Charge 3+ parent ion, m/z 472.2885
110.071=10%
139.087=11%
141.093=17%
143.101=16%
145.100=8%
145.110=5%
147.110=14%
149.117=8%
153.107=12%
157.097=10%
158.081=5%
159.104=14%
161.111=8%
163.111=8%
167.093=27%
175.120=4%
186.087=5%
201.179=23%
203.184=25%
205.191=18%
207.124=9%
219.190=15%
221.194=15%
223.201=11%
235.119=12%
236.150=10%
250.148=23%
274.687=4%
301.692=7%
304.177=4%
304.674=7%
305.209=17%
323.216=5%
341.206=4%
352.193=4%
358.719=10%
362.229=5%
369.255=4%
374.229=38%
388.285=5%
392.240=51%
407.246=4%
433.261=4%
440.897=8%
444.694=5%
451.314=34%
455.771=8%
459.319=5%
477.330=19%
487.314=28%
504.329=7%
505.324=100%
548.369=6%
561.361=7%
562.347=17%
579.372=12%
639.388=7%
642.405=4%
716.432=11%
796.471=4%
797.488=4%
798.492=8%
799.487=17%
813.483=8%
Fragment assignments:
451.314	y1 +K(itraq8)
579.372	y2 +Q
716.432	y3 +H
358.719	y3 2+
813.483	y4 +P
407.246	y4 2+
455.771	y5 2+ +P
392.240	b1 +(itraq8)-S
505.324	b2 +L
561.361	y2-H2O
562.347	y2-NH3
487.314	b2-H2O
477.330	a2
110.071	Imm-H
305.209	cleaved tag
Call: (itraq8)-SLPPHQK(itraq8) - 0.99
Modifications: an iTRAQ 8-plex tag on the N-terminus and an iTRAQ 8-plex tag on K7 | Molecular formula: C50[13C]14H107N17[15N]2O16 | Precursor error: -8.2 ppm | Neutral mass: 1413.844 Da | Termini: one end was not made by the enzyme

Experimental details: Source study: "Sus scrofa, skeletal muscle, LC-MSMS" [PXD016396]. The sample was prepared from Sus scrofa domesticus. Sample conditions: run type: fraction series; strain: Duroc x Landrace x Large White crossbred; material: longissimus dorsi skeletal muscle; multiplexed diets: control (1.31% lysine), lysine deficiency (0.83% lysine), lysine rescue, pooled reference; fraction: 14. Protein cleavage by trypsin. Acquisition details: instrument Orbitrap Fusion, fragmentation HCD.